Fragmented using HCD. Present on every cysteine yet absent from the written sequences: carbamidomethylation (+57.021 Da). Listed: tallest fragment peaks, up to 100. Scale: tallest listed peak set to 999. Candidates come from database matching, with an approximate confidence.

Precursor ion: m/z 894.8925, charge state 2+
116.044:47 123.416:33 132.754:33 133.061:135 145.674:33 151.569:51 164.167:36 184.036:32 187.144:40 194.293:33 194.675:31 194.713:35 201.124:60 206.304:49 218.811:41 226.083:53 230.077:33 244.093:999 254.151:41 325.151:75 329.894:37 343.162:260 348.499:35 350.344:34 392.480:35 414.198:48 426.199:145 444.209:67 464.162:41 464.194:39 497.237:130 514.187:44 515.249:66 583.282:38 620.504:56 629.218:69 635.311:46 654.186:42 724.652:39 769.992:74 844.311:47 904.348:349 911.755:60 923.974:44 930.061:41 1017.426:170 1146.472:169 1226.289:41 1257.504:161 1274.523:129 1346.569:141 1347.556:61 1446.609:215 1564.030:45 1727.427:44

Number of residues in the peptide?
Length: 15 residues.

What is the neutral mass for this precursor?
The calculation (m/z − 1.00728) × 2 returns 1787.770 Da.

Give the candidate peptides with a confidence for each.
DQVTAQEIFQDNHED (confidence 0.99)

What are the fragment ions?
244.093 b2 | 904.348 y7 | 343.162 b3 | 1446.609 y12 | 1017.426 y8 | 1146.472 y9 | 1257.504 y10-NH3 | 426.199 b4-H2O | 497.237 b5-H2O | 1274.523 y10 | 325.151 b3-H2O | 629.218 y5 | 444.209 b4 | 515.249 b5 | 201.124 int. VT | 226.083 b2-H2O | 514.187 y4 | 230.077 int. DN

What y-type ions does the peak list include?
y4, y5, y7, y8, y9, y10 and y12.

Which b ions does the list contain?
b2, b3, b4 and b5.

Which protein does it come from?
X-ray repair cross-complementing protein 5 (XRCC5, P13010), residues 546 to 560.